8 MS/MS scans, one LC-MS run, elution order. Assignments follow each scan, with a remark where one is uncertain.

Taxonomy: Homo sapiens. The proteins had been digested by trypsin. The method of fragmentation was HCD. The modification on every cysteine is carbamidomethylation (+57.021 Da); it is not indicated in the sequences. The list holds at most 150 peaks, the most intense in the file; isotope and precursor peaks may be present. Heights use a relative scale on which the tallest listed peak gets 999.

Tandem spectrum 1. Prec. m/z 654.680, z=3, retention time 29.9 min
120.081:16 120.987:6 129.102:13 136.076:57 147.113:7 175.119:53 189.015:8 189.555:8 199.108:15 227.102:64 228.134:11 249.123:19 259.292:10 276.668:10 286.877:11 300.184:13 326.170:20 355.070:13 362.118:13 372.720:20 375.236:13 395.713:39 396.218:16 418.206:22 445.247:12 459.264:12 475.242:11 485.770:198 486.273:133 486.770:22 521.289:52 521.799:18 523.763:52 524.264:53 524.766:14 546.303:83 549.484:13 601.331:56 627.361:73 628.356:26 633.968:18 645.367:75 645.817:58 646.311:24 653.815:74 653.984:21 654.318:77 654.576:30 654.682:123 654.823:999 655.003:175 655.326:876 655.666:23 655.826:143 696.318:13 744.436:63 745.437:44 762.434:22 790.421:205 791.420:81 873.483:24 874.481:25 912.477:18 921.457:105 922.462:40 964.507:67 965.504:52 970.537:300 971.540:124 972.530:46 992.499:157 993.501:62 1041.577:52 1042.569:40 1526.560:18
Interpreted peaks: 175.119 (y1); 418.206 (y3); 546.303 (y4); 645.367 (y5); 744.436 (y6); 372.720 (y6²⁺); 873.483 (y7); 970.537 (y8); 485.770 (y8²⁺); 1041.577 (y9); 521.289 (y9²⁺); 627.361 (b7); 790.421 (b8); 395.713 (b8²⁺); 921.457 (b9); 992.499 (b10); 276.668 (b6-H2O²⁺); 964.507 (a10); 654.682 (parent³⁺); 199.108 (int(PE-CO)); 227.102 (int(PE)); 326.170 (int(PEV)); 136.076 (imm Y); 396.218 (b8²⁺ M+1); 486.273 (y8²⁺ M+1); 486.770 (y8²⁺ M+2); 745.437 (y6 M+1); 791.420 (b8 M+1); 874.481 (y7 M+1); 922.462 (b9 M+1); 965.504 (a10 M+1); 971.540 (y8 M+1); 993.501 (b10 M+1)
Best candidate: GRVGTVGYMAPEVVKNER - 0.99

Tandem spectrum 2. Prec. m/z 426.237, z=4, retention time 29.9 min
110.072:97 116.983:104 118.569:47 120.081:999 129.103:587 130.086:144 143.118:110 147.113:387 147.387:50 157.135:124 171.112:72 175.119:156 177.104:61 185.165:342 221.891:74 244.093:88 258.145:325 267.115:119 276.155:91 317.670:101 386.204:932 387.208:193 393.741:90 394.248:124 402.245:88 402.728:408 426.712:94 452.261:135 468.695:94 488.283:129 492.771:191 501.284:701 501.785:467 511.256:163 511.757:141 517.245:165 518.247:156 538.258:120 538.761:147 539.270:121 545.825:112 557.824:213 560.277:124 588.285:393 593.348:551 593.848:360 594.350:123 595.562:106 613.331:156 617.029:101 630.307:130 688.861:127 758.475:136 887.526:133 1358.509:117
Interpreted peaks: 147.113 (y1); 276.155 (y2); 758.475 (y6); 887.526 (y7); 501.284 (y8²⁺); 557.824 (y9²⁺); 593.348 (y10²⁺); 386.204 (b4); 517.245 (b5); 588.285 (b6); 129.103 (y1-H2O); 130.086 (y1-NH3); 258.145 (y2-H2O); 492.771 (y8-NH3²⁺); 244.093 (int(NE)); 387.208 (int(AMAL)); 501.785 (y8²⁺ M+1); 593.848 (y10²⁺ M+1); 594.350 (y10²⁺ M+2)
Best candidate: KGEAMALNEKQILEK - 0.99

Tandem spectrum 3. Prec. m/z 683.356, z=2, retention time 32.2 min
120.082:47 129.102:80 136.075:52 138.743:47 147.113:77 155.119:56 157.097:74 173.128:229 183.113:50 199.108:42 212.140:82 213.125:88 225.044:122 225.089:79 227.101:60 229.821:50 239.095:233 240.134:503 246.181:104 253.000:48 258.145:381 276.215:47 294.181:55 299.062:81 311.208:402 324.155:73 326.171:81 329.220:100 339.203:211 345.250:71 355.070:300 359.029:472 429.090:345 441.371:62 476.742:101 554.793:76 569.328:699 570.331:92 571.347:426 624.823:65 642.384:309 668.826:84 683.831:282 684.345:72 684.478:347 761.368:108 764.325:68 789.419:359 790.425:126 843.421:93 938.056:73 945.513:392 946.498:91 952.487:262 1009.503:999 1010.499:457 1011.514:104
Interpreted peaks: 147.113 (y1); 246.181 (y2); 345.250 (y3); 571.347 (y5); 642.384 (y6); 789.419 (y7); 952.487 (y8); 476.742 (y8²⁺); 1009.503 (y9); 554.793 (y10²⁺); 157.097 (b2); 258.145 (b3); 624.823 (y12-H2O²⁺); 240.134 (b3-H2O); 339.203 (b4-H2O); 129.102 (a2); 199.108 (int(PE-CO)); 227.101 (int(PE)); 326.171 (int(PEV)); 136.075 (imm Y); 790.425 (y7 M+1); 1010.499 (y9 M+1)
Best candidate: VGTVGYM(+15.99)APEVVK - 0.99

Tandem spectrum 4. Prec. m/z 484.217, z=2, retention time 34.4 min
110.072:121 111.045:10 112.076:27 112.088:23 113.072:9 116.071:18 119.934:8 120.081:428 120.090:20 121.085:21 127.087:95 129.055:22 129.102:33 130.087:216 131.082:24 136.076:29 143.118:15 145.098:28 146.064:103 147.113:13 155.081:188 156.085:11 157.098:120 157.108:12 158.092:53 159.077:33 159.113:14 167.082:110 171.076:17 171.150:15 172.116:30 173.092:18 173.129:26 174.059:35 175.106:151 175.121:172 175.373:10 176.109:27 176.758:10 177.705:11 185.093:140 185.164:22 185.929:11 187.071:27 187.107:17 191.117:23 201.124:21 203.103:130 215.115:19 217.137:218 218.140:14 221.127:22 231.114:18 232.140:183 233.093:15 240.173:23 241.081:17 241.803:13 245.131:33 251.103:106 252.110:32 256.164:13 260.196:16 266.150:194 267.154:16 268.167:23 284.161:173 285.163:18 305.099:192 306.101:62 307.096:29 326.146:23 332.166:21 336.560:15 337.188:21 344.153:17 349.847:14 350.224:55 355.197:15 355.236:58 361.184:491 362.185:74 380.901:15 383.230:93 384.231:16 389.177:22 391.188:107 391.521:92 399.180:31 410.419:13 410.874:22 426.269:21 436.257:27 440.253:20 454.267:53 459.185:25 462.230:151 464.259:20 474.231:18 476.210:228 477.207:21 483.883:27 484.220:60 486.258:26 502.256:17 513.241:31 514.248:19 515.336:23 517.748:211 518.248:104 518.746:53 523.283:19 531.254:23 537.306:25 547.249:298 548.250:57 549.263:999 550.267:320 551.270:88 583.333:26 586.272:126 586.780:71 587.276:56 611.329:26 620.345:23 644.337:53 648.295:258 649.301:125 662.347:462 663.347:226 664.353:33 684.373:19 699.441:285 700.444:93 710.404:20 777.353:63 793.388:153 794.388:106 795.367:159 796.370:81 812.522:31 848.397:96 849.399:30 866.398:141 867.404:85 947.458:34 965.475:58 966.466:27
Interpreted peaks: 175.121 (y1); 232.140 (y2); 361.184 (y3); 462.230 (y4); 549.263 (y5); 662.347 (y6); 793.388 (y7); 157.108 (y1-H2O); 158.092 (y1-NH3); 215.115 (y2-NH3); 344.153 (y3-NH3); 531.254 (y5-H2O); 644.337 (y6-H2O); 391.188 (a3); 484.220 (parent²⁺); 332.166 (int(MLS)); 112.088 (imm R-NH3); 362.185 (y3 M+1); 550.267 (y5 M+1); 551.270 (y5 M+2); 663.347 (y6 M+1); 664.353 (y6 M+2); 794.388 (y7 M+1)
Best candidate: (+43.01)-MMLSTEGR - 0.90

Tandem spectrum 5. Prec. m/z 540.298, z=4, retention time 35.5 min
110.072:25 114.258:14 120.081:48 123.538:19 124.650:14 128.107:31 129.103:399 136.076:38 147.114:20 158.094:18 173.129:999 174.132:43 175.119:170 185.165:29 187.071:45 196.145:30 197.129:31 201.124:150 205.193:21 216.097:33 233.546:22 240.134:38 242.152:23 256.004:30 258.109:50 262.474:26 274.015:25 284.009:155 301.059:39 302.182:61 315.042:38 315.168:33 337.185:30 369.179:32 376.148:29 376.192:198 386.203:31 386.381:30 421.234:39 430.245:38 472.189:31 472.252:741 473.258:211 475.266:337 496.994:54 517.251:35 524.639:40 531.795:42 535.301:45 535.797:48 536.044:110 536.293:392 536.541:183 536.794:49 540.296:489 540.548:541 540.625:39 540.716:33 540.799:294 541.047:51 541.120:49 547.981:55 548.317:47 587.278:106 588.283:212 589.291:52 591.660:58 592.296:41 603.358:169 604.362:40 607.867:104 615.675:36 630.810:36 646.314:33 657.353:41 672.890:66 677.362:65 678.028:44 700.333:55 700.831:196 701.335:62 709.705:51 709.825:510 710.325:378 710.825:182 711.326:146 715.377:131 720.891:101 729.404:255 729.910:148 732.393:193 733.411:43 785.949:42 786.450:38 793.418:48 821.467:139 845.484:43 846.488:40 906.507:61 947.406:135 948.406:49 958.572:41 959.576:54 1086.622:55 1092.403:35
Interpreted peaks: 175.119 (y1); 376.192 (y3); 475.266 (y4); 603.358 (y5); 302.182 (y5²⁺); 732.393 (y6); 845.484 (y7); 958.572 (y8); 1086.622 (y9); 607.867 (y10²⁺); 729.404 (y12²⁺); 785.949 (y13²⁺); 821.467 (y14²⁺); 547.981 (y14³⁺); 591.660 (y15³⁺); 677.362 (y18³⁺); 315.168 (b3); 386.203 (b4); 517.251 (b5); 588.283 (b6); 657.353 (b12²⁺); 158.094 (y1-NH3); 715.377 (y6-NH3); 535.301 (y9-NH3²⁺); 720.891 (y12-NH3²⁺); 369.179 (b4-NH3); 592.296 (b11-NH3²⁺); 535.797 (parent-H2O⁴⁺); 536.044 (parent-NH3⁴⁺); 540.296 (parent⁴⁺); 258.109 (int(GEA)); 540.548 (parent⁴⁺ M+1); 540.799 (parent⁴⁺ M+2); 541.047 (parent⁴⁺ M+3); 548.317 (y14³⁺ M+1); 589.291 (b6 M+1); 604.362 (y5 M+1); 729.910 (y12²⁺ M+1); 786.450 (y13²⁺ M+1); 846.488 (y7 M+1)
Best candidate: KGEAMALNEKQILEKVNSR - 0.99

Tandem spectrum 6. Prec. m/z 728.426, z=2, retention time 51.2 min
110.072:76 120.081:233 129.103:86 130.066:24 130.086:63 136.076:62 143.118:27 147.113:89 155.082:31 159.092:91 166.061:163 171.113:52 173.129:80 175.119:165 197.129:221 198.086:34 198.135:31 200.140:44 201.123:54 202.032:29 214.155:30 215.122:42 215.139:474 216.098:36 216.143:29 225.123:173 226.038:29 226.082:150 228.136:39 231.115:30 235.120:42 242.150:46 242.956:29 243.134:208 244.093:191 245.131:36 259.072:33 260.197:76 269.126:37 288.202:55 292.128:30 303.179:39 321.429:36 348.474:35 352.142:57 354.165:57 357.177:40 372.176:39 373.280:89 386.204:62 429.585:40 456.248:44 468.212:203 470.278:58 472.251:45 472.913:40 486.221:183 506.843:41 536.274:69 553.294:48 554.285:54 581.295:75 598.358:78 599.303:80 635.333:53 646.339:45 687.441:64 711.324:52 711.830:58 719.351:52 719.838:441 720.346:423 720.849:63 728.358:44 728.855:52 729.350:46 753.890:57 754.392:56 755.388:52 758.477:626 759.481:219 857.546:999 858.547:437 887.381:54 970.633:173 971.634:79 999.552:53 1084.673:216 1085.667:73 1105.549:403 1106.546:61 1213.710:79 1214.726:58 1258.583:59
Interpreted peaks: 147.113 (y1); 260.197 (y2); 373.280 (y3); 687.441 (y6); 758.477 (y7); 857.546 (y8); 970.633 (y9); 1084.673 (y10); 1213.710 (y11); 243.134 (b2); 372.176 (b3); 486.221 (b4); 599.303 (b5); 129.103 (y1-H2O); 130.086 (y1-NH3); 598.358 (y11-H2O²⁺); 225.123 (b2-H2O); 354.165 (b3-H2O); 468.212 (b4-H2O); 581.295 (b5-H2O); 215.139 (a2); 143.118 (int(VA-CO)); 171.113 (int(VA)); 173.129 (int(TV-CO)); 198.086 (int(NT-H2O)); 200.140 (int(NI-CO)); 201.123 (int(TV)); 216.098 (int(NT)); 226.082 (int(EN-H2O)); 228.136 (int(NI)); 244.093 (int(EN)); 357.177 (int(LEN)); 386.204 (int(VANT)); 456.248 (int(ENIV)); 216.143 (a2 M+1); 759.481 (y7 M+1); 858.547 (y8 M+1); 971.634 (y9 M+1); 1085.667 (y10 M+1)
Best candidate: ELENIVANTVLLK - 0.65; alternatively ELENIVANSLLLK - 0.25
Another sequence also explains some of the peaks.

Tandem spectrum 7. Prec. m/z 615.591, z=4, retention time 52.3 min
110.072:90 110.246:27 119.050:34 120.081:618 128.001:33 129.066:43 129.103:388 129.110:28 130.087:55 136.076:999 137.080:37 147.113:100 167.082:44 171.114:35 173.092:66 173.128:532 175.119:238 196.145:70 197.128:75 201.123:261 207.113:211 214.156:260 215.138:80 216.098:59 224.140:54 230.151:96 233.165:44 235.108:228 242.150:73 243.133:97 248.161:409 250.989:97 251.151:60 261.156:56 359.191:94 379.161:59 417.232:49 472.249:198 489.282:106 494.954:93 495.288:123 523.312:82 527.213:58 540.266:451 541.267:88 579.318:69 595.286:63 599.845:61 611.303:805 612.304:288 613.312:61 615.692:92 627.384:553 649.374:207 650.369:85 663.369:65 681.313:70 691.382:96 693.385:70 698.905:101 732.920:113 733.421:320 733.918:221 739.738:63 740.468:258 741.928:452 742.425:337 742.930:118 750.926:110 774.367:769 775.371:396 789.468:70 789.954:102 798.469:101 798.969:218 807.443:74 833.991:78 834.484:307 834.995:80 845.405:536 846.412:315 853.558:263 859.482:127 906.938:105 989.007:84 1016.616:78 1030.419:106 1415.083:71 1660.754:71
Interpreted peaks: 147.113 (y1); 248.161 (y2); 540.266 (y4); 611.303 (y5); 774.367 (y6); 845.405 (y7); 739.738 (y19³⁺); 242.150 (b2); 750.926 (b13²⁺); 129.103 (y1-H2O); 130.087 (y1-NH3); 230.151 (y2-H2O); 359.191 (y3-H2O); 224.140 (b2-H2O); 698.905 (b12-NH3²⁺); 741.928 (b13-H2O²⁺); 798.469 (b14-H2O²⁺); 833.991 (b15-H2O²⁺); 834.484 (b15-NH3²⁺); 214.156 (a2); 173.128 (int(SL-CO)); 201.123 (int(SL)); 207.113 (int(AY-CO)); 215.138 (int(LE-CO)); 235.108 (int(AY)); 243.133 (int(LE)); 527.213 (int(YAYE)); 120.081 (imm F); 136.076 (imm Y); 137.080 (imm Y M+1); 541.267 (y4 M+1); 612.304 (y5 M+1); 613.312 (y5 M+2); 742.425 (b13-H2O²⁺ M+1); 742.930 (b13-H2O²⁺ M+2); 775.371 (y6 M+1); 798.969 (b14-H2O²⁺ M+1); 846.412 (y7 M+1)
Best candidate: QILEKVNSRFVVSLAYAYETK at M+1 - 0.90

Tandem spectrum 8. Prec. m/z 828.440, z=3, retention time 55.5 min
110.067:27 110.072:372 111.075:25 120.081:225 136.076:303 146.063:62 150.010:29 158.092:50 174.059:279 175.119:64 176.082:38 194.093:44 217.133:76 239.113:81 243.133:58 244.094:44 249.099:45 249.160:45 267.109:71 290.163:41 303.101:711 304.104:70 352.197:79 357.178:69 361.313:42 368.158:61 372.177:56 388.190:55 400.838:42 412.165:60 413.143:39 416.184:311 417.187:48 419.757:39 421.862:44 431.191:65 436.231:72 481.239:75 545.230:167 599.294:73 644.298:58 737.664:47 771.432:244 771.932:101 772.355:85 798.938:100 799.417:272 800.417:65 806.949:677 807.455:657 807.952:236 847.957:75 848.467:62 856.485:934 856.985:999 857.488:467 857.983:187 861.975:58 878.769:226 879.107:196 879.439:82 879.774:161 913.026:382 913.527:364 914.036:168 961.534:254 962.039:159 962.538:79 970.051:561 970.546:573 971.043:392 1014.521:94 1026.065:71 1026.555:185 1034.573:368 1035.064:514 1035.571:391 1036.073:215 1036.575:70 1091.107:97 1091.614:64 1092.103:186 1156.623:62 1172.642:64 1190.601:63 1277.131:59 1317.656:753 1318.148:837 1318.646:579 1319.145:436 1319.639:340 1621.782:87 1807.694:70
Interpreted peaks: 175.119 (y1); 771.432 (y15²⁺); 806.949 (y16²⁺); 856.485 (y17²⁺); 913.026 (y18²⁺); 970.051 (y19²⁺); 1034.573 (y20²⁺); 1091.107 (y21²⁺); 174.059 (b1); 303.101 (b2); 416.184 (b3); 545.230 (b4); 772.355 (b6); 158.092 (y1-NH3); 961.534 (y19-NH3²⁺); 1026.065 (y20-NH3²⁺); 146.063 (a1); 388.190 (a3); 243.133 (int(EL)); 244.094 (int(EN)); 357.178 (int(LEN)); 372.177 (int(ELE)); 304.104 (b2 M+1); 417.187 (b3 M+1); 771.932 (y15²⁺ M+1); 807.455 (y16²⁺ M+1); 807.952 (y16²⁺ M+2); 856.985 (y17²⁺ M+1); 857.488 (y17²⁺ M+2); 857.983 (y17²⁺ M+3); 913.527 (y18²⁺ M+1); 914.036 (y18²⁺ M+2); 962.039 (y19-NH3²⁺ M+1); 962.538 (y19-NH3²⁺ M+2); 970.546 (y19²⁺ M+1); 971.043 (y19²⁺ M+2); 1091.614 (y21²⁺ M+1)
Best candidate: (+42.01)-MELENIVANTVLLKAREGGGGNR - 0.90